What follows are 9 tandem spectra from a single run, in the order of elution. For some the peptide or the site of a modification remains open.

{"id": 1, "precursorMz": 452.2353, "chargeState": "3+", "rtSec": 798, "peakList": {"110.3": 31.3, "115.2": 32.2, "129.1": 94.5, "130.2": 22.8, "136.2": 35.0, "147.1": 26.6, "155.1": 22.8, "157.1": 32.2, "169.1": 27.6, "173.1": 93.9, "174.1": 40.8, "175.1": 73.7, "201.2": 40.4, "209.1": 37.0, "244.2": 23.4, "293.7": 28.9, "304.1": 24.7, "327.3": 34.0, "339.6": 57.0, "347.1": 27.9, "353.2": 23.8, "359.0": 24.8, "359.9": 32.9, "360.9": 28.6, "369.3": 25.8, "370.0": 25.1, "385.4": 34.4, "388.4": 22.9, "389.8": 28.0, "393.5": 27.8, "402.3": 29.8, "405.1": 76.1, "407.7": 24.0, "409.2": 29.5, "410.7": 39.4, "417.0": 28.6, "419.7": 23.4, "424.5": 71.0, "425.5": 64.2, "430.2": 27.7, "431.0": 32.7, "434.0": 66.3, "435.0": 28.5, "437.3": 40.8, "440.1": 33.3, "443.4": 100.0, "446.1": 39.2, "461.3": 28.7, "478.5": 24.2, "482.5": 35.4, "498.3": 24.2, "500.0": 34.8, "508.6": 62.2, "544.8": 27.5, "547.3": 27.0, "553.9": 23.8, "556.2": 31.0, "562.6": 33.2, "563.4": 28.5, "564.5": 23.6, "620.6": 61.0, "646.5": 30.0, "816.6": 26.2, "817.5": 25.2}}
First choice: AAPVHAGGGHDLPR, probability 50%
Matched peaks:
| m/z | ion |
|---|---|
| 110.3 | imm H |
| 115.2 | a(2) |
| 157.1 | y(1)-H2O |
| 175.1 | y(1) |
| 359.9 | b(9)++ |
| 385.4 | y(3) |
| 405.1 | y(8)++ or y(12)+++ |
| 440.1 | y(9)++ |
| 508.6 | y(10)++ |
| 547.3 | b(6) |

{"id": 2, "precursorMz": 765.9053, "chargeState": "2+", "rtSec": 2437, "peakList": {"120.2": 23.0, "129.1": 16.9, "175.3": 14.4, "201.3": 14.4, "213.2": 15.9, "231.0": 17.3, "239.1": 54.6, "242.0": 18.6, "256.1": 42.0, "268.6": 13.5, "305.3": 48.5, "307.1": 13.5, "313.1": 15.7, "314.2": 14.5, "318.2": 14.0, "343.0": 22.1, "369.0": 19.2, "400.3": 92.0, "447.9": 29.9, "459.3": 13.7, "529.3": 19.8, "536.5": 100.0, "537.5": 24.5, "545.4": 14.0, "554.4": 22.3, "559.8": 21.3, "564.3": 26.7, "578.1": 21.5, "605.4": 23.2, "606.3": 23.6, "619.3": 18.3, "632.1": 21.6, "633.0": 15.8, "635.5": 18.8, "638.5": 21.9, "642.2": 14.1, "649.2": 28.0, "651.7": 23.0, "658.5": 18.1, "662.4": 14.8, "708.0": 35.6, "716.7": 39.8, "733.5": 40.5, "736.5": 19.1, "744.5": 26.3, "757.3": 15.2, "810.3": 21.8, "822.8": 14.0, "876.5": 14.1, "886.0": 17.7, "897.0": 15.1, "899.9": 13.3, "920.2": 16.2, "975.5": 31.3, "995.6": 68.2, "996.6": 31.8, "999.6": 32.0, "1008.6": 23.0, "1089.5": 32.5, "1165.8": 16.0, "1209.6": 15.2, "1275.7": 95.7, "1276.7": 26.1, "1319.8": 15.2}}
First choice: VRPAVAGDGGDITFR, probability 98%
Matched peaks:
| m/z | ion |
|---|---|
| 120.2 | imm F |
| 175.3 | y(1) |
| 239.1 | b(2)-NH3 |
| 256.1 | b(2) |
| 305.3 | y(2)-NH3 |
| 536.5 | y(4) |
| 537.5 | y(4) 13C |
| 554.4 | y(11)++ |
| 638.5 | y(13)++ |
| 651.7 | b(7) or y(5) |
| 716.7 | y(14)++ |
| 757.3 | parent-H2O++ |
| 995.6 | b(11) |
| 996.6 | b(11) 13C |
| 1008.6 | y(10) |
| 1209.6 | b(13) |
| 1275.7 | y(13) |
| 1276.7 | y(13) 13C |

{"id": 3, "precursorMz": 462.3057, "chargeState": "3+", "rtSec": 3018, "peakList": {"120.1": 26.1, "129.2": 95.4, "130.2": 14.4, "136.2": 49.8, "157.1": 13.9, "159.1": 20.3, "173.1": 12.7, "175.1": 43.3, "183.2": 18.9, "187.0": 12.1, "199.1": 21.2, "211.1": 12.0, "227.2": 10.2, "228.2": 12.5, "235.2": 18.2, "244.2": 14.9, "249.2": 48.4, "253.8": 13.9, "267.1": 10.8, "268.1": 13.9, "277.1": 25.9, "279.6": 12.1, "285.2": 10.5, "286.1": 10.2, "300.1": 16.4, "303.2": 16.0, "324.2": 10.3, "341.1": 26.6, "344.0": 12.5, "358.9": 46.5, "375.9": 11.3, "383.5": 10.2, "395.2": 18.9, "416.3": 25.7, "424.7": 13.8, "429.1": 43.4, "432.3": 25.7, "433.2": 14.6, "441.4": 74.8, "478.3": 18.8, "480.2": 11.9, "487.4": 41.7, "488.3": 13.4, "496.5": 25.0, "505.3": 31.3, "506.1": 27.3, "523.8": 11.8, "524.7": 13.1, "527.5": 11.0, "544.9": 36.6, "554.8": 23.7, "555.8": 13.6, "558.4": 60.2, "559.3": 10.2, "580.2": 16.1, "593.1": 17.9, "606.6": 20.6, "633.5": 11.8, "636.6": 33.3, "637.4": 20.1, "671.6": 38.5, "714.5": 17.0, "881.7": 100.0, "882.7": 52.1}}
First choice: IYVKPLLAALKR, probability 99%
Matched peaks:
| m/z | ion |
|---|---|
| 136.2 | imm Y |
| 157.1 | y(1)-H2O |
| 175.1 | y(1) |
| 249.2 | a(2) |
| 285.2 | y(2)-H2O |
| 303.2 | y(2) |
| 416.3 | y(3) |
| 441.4 | y(8)++ |
| 487.4 | y(4) |
| 488.3 | y(4) 13C |
| 505.3 | y(9)++ |
| 554.8 | y(10)++ |
| 558.4 | y(5) |
| 559.3 | y(5) 13C |
| 636.6 | y(11)++ |
| 671.6 | y(6) |
| 714.5 | b(6) |
| 881.7 | y(8) |
| 882.7 | y(8) 13C |

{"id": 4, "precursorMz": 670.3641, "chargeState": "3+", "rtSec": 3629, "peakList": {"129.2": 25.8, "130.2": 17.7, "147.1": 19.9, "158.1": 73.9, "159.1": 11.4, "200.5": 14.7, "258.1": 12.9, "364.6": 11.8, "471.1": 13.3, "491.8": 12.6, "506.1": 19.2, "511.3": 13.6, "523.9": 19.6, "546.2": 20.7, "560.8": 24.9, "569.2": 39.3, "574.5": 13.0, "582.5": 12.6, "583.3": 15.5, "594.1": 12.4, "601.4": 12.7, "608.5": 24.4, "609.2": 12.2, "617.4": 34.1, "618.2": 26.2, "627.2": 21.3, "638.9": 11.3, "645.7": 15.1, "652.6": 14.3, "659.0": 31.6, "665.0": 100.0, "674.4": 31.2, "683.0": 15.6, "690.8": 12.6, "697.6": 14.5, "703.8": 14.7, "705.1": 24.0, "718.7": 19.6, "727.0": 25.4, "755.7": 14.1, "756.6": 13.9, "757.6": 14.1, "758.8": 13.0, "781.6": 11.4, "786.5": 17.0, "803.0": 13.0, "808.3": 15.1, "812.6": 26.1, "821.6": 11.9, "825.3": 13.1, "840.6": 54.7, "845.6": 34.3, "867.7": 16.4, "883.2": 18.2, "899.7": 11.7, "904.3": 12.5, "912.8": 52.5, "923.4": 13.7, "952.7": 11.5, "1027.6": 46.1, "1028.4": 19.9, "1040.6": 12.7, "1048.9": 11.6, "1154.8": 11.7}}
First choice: RGLIMGVANDHSIAWGIAK, probability 90%
Matched peaks:
| m/z | ion |
|---|---|
| 129.2 | a(1) or y(1)-H2O |
| 147.1 | y(1) |
| 159.1 | imm W |
| 364.6 | b(7)++ |
| 491.8 | y(9)++ |
| 617.4 | b(12)-H2O++ |
| 718.7 | b(14)++ |
| 845.6 | y(8) |
| 1027.6 | b(10) |
| 1028.4 | b(10) 13C |

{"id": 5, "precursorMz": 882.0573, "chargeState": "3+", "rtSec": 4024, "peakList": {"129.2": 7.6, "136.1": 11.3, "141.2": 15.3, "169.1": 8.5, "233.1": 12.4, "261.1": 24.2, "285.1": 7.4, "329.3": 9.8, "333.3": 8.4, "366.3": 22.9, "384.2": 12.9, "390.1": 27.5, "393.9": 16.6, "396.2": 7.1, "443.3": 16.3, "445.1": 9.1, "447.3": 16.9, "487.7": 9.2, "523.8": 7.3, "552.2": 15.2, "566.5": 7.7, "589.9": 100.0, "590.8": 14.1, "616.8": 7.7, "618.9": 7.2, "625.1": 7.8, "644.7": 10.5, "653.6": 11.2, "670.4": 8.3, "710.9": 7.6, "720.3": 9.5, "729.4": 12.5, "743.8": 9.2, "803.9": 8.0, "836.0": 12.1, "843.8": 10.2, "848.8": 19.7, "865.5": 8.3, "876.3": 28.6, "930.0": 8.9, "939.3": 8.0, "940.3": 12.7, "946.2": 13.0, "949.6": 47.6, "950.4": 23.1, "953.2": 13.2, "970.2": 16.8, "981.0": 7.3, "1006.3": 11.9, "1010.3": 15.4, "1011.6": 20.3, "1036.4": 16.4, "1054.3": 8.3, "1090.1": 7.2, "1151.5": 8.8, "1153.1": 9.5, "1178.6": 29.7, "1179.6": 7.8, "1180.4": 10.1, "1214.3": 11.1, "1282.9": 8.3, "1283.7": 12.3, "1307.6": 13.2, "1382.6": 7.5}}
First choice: HFVPFTGYPYEGAPAAC(+57.02)NLC(+57.02)GC(+57.02)R, probability 99%
Matched peaks:
| m/z | ion |
|---|---|
| 136.1 | imm Y |
| 285.1 | b(2) |
| 333.3 | y(5)++ |
| 366.3 | b(3)-H2O |
| 384.2 | b(3) |
| 393.9 | b(7)++ |
| 523.8 | b(9)++ |
| 552.2 | y(4) |
| 589.9 | y(10)++ |
| 625.1 | y(11)++ |
| 653.6 | y(12)++ |
| 729.4 | b(6) |
| 848.8 | y(15)++ |
| 876.3 | parent-H2O+++ |
| 930.0 | y(16)++ |
| 939.3 | y(7) |
| 949.6 | b(8) |
| 950.4 | b(8) 13C |
| 1010.3 | y(8) |
| 1178.6 | y(10) |
| 1179.6 | y(10) 13C |
| 1180.4 | y(21)++ |

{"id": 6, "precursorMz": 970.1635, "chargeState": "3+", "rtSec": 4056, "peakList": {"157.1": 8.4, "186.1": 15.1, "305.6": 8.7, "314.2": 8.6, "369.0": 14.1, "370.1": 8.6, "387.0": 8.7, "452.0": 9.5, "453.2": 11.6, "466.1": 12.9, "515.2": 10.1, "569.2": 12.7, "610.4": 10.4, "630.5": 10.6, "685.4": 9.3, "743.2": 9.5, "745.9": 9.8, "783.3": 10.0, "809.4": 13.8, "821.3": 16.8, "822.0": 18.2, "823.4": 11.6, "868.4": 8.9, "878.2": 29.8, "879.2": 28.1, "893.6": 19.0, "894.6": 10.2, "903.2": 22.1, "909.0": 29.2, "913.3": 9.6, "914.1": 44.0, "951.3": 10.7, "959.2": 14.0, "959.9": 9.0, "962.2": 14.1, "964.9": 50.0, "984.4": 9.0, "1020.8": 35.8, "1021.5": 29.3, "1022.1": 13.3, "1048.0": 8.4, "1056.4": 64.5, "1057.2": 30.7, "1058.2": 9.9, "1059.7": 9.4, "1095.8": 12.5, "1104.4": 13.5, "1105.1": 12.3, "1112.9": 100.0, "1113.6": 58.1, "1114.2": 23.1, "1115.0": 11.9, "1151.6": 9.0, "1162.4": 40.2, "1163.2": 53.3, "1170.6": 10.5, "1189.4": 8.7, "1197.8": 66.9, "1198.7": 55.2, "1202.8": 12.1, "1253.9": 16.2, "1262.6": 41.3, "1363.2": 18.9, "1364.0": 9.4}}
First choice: ANSNQAVLATLAHQGAGMDIVSEGELRR, probability 90%
Matched peaks:
| m/z | ion |
|---|---|
| 157.1 | y(1)-H2O |
| 186.1 | b(2) |
| 314.2 | y(2)-NH3 |
| 387.0 | b(4) |
| 515.2 | b(5) |
| 569.2 | b(6)-NH3 |
| 630.5 | y(5) |
| 685.4 | b(7) |
| 809.4 | y(15)++ |
| 868.4 | b(18)++ |
| 878.2 | y(16)++ |
| 913.3 | y(17)++ |
| 1020.8 | y(19)++ |
| 1056.4 | y(20)++ |
| 1112.9 | y(21)++ |
| 1162.4 | y(22)++ |
| 1197.8 | y(23)++ |

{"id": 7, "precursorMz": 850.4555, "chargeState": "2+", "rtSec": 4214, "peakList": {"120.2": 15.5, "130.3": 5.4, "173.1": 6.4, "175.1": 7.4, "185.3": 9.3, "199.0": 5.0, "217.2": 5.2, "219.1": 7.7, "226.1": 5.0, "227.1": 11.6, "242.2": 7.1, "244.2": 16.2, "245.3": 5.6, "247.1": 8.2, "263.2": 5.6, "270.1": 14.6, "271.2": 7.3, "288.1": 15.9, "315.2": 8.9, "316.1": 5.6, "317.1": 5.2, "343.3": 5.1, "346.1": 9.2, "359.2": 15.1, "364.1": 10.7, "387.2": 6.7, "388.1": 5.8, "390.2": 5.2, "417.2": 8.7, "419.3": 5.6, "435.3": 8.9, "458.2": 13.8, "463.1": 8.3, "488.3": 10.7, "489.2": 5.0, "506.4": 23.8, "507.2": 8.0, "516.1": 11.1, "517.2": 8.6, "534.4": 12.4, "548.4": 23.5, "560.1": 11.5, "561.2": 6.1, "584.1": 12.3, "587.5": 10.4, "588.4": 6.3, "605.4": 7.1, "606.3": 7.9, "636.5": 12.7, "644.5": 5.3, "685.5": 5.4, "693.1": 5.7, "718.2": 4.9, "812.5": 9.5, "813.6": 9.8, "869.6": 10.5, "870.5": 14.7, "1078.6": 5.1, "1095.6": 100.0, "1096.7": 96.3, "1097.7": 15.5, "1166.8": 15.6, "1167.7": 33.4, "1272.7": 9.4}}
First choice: VFDTAAPEGPASGLVLR, probability 99%
Matched peaks:
| m/z | ion |
|---|---|
| 120.2 | imm F |
| 175.1 | y(1) |
| 219.1 | a(2) |
| 247.1 | b(2) |
| 387.2 | y(3) |
| 435.3 | a(4) or y(9)++ |
| 506.4 | a(5) |
| 534.4 | b(5) |
| 548.4 | y(11)++ |
| 584.1 | y(12)++ |
| 587.5 | b(6)-H2O |
| 605.4 | b(6) |
| 644.5 | y(6) |
| 812.5 | y(8) |
| 869.6 | y(9) |
| 870.5 | b(9)-H2O |
| 1078.6 | y(11)-NH3 |
| 1095.6 | y(11) |
| 1166.8 | y(12) |

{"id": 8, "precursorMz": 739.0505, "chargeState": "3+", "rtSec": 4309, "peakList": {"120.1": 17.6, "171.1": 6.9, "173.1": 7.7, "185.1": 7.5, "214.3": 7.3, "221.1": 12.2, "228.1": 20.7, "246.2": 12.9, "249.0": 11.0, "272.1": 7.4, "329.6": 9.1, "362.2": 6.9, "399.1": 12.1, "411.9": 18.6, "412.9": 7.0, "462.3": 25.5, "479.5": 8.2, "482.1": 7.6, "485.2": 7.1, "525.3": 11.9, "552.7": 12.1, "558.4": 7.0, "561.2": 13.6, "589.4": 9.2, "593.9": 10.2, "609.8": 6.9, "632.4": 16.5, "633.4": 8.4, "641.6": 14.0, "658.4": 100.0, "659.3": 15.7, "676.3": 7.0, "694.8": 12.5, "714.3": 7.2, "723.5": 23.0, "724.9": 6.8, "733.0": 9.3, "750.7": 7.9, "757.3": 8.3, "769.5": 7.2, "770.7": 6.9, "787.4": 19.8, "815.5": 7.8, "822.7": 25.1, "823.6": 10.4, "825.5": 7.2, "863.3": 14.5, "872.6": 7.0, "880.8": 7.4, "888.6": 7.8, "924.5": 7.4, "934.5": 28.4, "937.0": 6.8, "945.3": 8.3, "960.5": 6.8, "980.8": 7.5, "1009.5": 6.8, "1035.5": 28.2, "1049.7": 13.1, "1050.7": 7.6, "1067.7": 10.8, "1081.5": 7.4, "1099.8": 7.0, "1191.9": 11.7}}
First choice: GRPLDLAVTGSLTFEPADEAR, probability 99%
Matched peaks:
| m/z | ion |
|---|---|
| 120.1 | imm F |
| 228.1 | y(2)-H2O |
| 246.2 | y(2) |
| 362.2 | b(7)++ |
| 411.9 | b(8)++ |
| 462.3 | b(9)++ |
| 525.3 | b(11)-H2O++ |
| 561.2 | y(5) |
| 632.4 | b(13)-H2O++ |
| 641.6 | b(13)++ |
| 658.4 | y(6) |
| 659.3 | y(6) 13C |
| 723.5 | b(7) |
| 769.5 | y(7)-H2O |
| 787.4 | y(7) |
| 822.7 | b(8) |
| 823.6 | b(8) 13C |
| 934.5 | y(8) |
| 1035.5 | y(9) |
| 1067.7 | b(11) |

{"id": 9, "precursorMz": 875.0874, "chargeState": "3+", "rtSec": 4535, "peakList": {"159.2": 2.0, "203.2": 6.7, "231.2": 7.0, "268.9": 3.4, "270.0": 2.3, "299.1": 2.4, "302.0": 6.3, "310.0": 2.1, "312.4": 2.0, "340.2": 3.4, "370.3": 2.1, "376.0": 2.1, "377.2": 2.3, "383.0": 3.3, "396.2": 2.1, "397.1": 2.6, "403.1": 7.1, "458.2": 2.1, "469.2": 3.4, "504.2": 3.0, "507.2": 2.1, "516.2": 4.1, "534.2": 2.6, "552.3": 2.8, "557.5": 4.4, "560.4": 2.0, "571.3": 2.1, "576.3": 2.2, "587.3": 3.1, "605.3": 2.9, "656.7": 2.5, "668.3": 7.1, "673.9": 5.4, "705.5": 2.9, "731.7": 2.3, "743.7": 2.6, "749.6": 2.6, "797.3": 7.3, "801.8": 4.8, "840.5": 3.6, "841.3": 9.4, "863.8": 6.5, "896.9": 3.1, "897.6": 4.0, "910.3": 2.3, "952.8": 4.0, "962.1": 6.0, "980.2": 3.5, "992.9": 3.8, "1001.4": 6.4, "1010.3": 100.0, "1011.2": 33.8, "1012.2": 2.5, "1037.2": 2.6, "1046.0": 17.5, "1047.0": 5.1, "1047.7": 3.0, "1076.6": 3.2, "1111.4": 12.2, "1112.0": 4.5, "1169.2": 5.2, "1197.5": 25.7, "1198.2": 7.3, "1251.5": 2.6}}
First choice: TEGDMAPEISLENQRPAEFVFSR, probability 90%
Matched peaks:
| m/z | ion |
|---|---|
| 203.2 | a(2) |
| 231.2 | b(2) |
| 403.1 | b(4) |
| 534.2 | b(5) |
| 587.3 | b(6)-H2O |
| 605.3 | b(6) |
| 840.5 | y(14)++ |
| 841.3 | y(22)+++ |
| 1010.3 | y(17)++ |
| 1046.0 | y(18)++ |
| 1111.4 | y(19)++ |
| 1197.5 | y(21)++ |

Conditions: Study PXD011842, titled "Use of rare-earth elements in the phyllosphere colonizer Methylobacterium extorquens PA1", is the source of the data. The sample derives from Methylorubrum extorquens PA1. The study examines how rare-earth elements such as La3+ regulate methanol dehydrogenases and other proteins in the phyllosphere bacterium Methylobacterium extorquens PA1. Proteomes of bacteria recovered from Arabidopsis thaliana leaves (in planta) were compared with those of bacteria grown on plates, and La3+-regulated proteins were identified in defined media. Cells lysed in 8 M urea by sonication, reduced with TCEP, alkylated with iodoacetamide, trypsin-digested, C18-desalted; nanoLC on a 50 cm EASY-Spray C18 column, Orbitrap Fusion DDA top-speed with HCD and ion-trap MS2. Recorded for this sample: strain: PA1; material: bacterial cells. Cleavage enzyme: trypsin. Acquisition: HCD on Orbitrap Fusion. Fragment m/z values are accurate only to about 0.5.